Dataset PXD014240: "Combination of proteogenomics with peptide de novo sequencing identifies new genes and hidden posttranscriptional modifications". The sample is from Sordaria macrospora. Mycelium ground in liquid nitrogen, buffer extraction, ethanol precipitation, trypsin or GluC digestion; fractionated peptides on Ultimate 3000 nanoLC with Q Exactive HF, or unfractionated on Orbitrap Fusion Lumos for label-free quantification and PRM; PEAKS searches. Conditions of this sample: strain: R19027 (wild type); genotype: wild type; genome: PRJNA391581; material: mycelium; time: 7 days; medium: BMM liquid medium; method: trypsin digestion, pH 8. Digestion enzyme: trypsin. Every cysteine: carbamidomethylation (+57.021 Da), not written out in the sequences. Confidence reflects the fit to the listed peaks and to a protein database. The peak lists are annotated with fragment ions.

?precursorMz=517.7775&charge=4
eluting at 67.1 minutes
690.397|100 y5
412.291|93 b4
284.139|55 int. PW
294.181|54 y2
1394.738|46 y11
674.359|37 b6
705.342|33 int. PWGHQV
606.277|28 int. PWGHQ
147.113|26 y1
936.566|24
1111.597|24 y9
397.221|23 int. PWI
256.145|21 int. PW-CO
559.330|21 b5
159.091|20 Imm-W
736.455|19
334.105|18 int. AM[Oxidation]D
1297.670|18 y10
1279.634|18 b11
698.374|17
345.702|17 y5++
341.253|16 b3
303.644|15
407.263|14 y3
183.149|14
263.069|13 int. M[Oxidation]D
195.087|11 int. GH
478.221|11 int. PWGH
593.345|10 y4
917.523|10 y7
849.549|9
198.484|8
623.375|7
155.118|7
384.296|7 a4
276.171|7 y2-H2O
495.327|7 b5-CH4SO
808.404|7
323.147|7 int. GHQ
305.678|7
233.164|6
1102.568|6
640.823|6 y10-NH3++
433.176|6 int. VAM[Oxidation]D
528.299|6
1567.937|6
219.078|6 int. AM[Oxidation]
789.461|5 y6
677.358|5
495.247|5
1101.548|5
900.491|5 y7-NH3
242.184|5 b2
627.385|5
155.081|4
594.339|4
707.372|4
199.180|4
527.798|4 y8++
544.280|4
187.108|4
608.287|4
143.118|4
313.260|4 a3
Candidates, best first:
#1 KIVAM[Oxidation]DPWGHQVPWIFK - 0.99
PTMs: oxidation on M5 | Calculated monoisotopic mass: 2067.0764 Da | Share of listed intensity explained: 79% | Bond coverage: 15 of 16 | Protein: GTP cyclohydrolase II (SMACR_07018, A0A8S8ZCW7) | Taxon: Sordaria macrospora | Measured neutral mass: 2067.081 Da | Residues the ladder does not order: K1-I2